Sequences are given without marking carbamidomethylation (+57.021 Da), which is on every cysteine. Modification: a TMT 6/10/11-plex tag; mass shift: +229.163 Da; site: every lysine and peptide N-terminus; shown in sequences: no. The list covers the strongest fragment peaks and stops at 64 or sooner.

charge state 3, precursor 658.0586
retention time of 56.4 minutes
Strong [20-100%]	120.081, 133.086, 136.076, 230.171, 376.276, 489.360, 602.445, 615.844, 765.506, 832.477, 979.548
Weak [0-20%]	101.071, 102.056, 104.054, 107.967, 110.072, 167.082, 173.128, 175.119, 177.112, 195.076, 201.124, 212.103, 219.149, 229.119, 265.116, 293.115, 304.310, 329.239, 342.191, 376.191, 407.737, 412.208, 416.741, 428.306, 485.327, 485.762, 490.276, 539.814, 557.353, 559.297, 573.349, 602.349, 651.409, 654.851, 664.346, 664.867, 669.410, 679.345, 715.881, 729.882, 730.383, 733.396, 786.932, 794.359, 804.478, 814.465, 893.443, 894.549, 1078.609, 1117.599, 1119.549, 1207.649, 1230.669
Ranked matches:
* VVGPSYFVEYLIK | high
Modified residues: only the fixed ones; Error: +2.7 ppm; Bond coverage: 11 of 12; Protein match: Fetuin-B (Fetub, Q9QX79); Location: 201-213; Protein's organism: Rattus norvegicus; Precursor neutral mass: 1971.154 Da; Order not fixed by the main ion series: P4-S5
Fragment assignments: 376.276 [y1 +K], 489.360 [y2 +I], 602.445 [y3 +L], 765.506 [y4 +Y], 894.549 [y5 +E], 329.239 [b1 +V], 428.306 [b2 +V], 485.327 [b3 +G], 669.410 [b5 +PS], 832.477 [b6 +Y], 979.548 [b7 +F], 1078.609 [b8 +V], 1207.649 [b9 +E], 651.409 [b5-H2O], 814.465 [b6-H2O], 804.478 [a6], 201.124 [VE-CO internal], 229.119 [VE internal], 265.116 [EY-CO internal], 293.115 [EY internal], 102.056 [Imm-E], 120.081 [Imm-F], 136.076 [Imm-Y], 230.171 [intact tag]

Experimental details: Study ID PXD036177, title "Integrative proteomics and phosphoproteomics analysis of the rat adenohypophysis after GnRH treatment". The sample was sourced from Rattus norvegicus. Experimental condition: material: adenohypophysis; multiplexed conditions: negative control and GnRH (gonadorelin) treated. The digest was prepared with trypsin. Run on Q Exactive HF, fragmented with HCD.